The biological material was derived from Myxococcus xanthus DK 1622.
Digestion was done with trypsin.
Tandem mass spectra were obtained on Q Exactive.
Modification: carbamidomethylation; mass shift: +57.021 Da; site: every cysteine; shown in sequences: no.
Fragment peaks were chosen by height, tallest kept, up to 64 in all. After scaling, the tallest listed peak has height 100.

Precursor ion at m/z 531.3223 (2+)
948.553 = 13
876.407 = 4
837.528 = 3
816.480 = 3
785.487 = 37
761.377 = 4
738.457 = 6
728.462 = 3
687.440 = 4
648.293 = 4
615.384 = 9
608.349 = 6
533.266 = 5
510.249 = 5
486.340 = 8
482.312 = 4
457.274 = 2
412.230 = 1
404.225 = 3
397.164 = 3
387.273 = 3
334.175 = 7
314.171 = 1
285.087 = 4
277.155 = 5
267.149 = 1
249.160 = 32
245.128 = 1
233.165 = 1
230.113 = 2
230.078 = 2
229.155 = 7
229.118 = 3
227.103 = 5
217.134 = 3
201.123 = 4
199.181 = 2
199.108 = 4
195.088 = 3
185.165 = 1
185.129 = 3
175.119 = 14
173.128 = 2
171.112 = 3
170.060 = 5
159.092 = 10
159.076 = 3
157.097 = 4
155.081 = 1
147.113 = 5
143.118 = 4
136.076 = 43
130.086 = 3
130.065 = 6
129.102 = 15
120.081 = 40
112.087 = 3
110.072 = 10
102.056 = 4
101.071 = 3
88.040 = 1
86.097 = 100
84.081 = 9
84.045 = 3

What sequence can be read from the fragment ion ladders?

A neutral mass of 1060.630 Da follows from the precursor at m/z 531.3223 with charge 2+.

The y series goes from the C-terminus, and its starting value is water plus a proton (19.018):
y1 175.119: +156.101 = R
y3 387.273: +212.154 = perhaps L/I + V (order unknown)
y4 486.340: +99.067 = V
y5 615.384: +129.044 = E
y6 728.462: +113.078 = L/I
y7 785.487: +57.025 = G
y8 948.553: +163.066 = Y
Beyond the last y ion, up to the whole peptide (MH+): 113.08 = L/I

b-ion ladder, read starting at the N-terminus, from a single proton (1.007):
b2 277.155: +276.148 = perhaps L/I + Y (order unknown)
b3 334.175: +57.020 = G

Together the steps give LYGLEV<gap 212.154>R, with each open stretch written as its mass. Leu and Ile weigh the same, so both are written L.

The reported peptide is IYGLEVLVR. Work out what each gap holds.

212.154 = LV (calculated 212.152)
Total: 1060.628 Da calculated, 1060.630 Da from the precursor.

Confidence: high, 99%
Annotation:
y1	175.119
y3	387.273
y4	486.340
y5	615.384
y6	728.462
y7	785.487
y8	948.553
b2	277.155
b3	334.175
a2	249.160
internal GL-CO	143.118
internal GL	171.112
internal EV-CO	201.123
internal EV	229.118
imm E-H2O	84.045
imm L/I	86.097
imm E	102.056
imm R-NH3	112.087
imm Y	136.076